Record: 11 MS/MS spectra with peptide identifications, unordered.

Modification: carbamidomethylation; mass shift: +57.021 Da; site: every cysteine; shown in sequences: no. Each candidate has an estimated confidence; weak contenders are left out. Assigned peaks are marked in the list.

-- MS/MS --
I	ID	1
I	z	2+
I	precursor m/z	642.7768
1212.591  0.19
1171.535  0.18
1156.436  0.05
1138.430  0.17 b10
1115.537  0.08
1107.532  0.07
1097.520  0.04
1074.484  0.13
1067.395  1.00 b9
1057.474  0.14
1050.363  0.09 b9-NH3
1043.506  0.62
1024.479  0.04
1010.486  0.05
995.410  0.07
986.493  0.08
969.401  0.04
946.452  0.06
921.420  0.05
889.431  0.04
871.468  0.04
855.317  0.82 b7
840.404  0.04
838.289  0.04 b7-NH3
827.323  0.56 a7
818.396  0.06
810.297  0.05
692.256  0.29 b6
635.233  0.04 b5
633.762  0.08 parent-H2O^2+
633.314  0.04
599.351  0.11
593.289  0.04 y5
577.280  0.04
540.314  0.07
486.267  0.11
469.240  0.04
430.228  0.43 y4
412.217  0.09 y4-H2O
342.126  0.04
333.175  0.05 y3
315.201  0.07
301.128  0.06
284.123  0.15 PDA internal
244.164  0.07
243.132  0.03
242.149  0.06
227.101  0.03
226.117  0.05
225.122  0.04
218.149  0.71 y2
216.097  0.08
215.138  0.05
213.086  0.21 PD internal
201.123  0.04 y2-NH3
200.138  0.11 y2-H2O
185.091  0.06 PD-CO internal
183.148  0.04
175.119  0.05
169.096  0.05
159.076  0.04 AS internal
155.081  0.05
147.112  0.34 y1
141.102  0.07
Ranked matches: {"RCASCGYPDAK": 0.99}
Mods: only the fixed ones; Organism: Caenorhabditis elegans

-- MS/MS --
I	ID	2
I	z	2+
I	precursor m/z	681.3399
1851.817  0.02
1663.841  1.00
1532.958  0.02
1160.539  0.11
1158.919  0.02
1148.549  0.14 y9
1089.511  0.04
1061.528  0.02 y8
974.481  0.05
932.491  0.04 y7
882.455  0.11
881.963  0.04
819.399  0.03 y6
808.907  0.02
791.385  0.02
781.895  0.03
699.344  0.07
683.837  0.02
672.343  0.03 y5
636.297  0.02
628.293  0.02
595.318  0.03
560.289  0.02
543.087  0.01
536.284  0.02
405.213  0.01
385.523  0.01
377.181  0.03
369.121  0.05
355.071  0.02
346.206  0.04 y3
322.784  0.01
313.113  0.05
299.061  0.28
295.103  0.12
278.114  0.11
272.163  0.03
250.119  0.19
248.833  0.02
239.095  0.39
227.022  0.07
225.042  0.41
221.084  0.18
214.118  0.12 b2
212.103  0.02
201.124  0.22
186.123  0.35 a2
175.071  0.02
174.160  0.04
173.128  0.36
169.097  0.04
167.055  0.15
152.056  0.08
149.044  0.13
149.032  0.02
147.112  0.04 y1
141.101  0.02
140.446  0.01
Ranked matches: {"NVSEIFYYAQK": 0.90}
Mods: none; Organism: Caenorhabditis elegans

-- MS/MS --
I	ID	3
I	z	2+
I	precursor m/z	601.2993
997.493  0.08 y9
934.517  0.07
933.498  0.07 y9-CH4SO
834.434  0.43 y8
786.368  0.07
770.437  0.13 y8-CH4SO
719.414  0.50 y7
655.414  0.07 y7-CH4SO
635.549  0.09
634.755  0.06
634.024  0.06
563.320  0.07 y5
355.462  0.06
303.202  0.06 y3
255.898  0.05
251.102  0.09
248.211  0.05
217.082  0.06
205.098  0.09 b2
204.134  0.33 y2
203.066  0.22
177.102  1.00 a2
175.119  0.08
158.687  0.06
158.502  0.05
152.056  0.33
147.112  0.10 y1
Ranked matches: {"GFYDGVM[+15.9949]LVGK": 0.99}
Mods: oxidation on M7; Organism: Caenorhabditis elegans

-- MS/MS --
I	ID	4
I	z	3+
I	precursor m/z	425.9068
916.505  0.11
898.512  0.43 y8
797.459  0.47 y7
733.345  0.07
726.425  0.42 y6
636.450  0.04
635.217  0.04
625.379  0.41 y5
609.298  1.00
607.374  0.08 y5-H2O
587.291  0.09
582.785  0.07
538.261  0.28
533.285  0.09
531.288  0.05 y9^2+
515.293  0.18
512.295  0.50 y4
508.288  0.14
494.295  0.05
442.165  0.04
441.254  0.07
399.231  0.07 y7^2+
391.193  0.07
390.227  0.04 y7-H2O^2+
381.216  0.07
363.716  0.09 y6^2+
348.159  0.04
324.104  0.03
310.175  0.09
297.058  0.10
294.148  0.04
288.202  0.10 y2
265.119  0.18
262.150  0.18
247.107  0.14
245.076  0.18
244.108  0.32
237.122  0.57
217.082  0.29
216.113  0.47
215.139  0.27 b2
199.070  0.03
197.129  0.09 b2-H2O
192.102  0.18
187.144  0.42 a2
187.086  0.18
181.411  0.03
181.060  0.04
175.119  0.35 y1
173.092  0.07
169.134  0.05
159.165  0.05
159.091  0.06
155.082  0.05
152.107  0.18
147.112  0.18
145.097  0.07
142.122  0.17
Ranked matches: {"LTYTATLSHLR": 0.99}
Mods: none; Organism: Caenorhabditis elegans

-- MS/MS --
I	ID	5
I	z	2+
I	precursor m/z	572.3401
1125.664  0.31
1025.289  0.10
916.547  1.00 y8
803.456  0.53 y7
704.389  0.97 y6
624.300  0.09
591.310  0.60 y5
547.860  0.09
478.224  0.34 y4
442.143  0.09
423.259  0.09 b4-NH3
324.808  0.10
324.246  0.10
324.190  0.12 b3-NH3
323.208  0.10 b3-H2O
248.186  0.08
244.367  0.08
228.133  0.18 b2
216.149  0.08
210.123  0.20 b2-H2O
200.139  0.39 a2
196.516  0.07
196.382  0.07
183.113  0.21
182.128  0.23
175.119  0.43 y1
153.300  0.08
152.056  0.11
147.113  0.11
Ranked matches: {"QVLVLITSDR": 0.99}
Mods: none; Organism: Caenorhabditis elegans

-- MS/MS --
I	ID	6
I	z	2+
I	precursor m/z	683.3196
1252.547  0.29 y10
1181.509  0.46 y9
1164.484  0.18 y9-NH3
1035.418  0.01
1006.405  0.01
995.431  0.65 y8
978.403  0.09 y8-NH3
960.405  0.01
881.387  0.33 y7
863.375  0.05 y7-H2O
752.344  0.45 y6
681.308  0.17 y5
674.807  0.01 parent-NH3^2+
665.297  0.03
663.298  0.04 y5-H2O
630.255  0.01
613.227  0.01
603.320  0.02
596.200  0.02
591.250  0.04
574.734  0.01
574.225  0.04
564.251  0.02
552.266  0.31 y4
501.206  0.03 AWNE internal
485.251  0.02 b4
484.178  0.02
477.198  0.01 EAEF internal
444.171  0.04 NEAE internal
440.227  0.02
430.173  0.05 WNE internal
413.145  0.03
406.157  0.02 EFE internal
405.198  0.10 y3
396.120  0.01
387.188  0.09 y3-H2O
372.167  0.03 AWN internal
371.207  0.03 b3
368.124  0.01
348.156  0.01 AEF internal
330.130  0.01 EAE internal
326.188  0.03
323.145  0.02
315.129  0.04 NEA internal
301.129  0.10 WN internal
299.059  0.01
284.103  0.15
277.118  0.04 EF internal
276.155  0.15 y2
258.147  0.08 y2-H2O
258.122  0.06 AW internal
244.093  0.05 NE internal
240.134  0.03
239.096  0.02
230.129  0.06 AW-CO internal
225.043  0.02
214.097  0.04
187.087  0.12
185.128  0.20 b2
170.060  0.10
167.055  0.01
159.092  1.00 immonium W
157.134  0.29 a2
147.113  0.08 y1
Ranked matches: {"IAWNEAEFEEK": 0.99}
Mods: none; Organism: Caenorhabditis elegans

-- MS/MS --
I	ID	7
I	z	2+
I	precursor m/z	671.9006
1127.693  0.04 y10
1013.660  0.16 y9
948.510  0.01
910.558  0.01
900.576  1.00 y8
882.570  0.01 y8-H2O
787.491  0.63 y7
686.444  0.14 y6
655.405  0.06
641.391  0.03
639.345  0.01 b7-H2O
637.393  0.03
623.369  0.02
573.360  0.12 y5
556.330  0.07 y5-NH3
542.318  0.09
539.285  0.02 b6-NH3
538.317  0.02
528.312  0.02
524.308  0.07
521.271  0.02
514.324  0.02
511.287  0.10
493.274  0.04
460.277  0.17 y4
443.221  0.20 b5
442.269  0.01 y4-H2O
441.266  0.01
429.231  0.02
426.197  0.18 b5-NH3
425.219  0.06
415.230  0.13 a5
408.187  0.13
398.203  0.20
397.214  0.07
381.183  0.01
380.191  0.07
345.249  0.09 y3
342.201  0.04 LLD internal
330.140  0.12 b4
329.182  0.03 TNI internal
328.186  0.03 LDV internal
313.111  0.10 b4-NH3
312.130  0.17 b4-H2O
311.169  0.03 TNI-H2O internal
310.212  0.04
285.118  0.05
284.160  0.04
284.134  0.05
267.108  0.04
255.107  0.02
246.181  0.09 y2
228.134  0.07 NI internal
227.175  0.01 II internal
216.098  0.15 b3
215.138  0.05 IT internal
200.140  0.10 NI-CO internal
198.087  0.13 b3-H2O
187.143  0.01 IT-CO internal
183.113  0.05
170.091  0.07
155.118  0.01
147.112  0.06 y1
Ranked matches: {"GGTNIITLLDVVK": 0.99}
Mods: none; Organism: Caenorhabditis elegans

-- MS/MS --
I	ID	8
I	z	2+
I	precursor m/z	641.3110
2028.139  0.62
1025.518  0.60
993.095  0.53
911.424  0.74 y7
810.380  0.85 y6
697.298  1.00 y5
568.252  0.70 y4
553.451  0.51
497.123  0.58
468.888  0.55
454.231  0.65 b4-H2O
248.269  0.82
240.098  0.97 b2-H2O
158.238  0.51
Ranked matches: {"EQLTLEDFMR": 0.90}
Mods: none; Organism: Caenorhabditis elegans

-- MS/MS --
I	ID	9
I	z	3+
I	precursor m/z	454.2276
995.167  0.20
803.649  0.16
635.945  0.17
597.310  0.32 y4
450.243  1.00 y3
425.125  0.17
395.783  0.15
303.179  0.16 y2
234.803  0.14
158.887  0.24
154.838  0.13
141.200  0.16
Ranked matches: {"EKPFDFFFQR": 0.90}
Mods: none; Organism: Caenorhabditis elegans

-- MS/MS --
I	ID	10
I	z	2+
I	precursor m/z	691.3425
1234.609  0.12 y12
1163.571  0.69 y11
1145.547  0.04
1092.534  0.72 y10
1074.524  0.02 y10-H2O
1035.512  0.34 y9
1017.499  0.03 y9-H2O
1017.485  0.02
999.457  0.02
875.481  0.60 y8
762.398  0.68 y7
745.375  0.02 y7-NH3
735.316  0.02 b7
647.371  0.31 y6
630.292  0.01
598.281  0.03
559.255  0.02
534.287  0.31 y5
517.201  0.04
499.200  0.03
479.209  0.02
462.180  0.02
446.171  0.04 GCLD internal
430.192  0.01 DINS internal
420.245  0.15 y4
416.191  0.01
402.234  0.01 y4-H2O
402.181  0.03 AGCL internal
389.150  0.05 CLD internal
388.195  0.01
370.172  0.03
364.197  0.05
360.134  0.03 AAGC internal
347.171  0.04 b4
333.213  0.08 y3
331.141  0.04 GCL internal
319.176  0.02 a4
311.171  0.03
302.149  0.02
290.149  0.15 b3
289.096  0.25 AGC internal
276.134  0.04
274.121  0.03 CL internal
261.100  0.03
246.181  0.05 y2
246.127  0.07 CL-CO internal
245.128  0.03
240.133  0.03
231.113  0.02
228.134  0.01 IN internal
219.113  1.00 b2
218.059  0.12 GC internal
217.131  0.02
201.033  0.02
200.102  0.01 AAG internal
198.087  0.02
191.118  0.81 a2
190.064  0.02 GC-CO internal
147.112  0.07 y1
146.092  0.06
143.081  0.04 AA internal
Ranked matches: {"FAAGCLDINSSVK": 0.99}
Mods: only the fixed ones; Organism: Caenorhabditis elegans

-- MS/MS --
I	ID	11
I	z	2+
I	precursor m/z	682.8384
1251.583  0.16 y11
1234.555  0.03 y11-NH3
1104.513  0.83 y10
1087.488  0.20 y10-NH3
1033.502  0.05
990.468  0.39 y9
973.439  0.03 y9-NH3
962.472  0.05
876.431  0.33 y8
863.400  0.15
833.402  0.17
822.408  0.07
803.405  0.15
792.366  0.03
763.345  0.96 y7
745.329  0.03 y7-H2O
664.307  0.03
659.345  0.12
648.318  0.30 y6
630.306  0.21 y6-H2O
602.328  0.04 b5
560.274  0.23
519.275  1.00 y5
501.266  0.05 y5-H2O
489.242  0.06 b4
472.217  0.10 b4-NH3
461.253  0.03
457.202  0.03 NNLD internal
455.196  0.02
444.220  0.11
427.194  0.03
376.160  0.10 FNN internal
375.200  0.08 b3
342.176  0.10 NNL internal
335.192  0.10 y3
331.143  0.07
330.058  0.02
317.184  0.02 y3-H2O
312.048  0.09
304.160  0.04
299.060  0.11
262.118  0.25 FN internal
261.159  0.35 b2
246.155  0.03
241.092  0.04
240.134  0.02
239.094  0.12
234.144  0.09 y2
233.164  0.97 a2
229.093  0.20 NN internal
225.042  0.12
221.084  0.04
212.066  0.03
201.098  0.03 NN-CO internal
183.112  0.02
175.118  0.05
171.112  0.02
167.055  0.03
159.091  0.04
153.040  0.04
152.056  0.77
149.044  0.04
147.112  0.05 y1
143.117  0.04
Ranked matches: {"IFNNLDEPSTSK": 0.99}
Mods: none; Organism: Caenorhabditis elegans

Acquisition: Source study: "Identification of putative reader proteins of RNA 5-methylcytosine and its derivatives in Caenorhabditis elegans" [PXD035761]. The sample under study is from Caenorhabditis elegans. The digesting enzyme was trypsin. These spectra were measured on Q Exactive. Note that fragments of known charge are reported as if singly charged.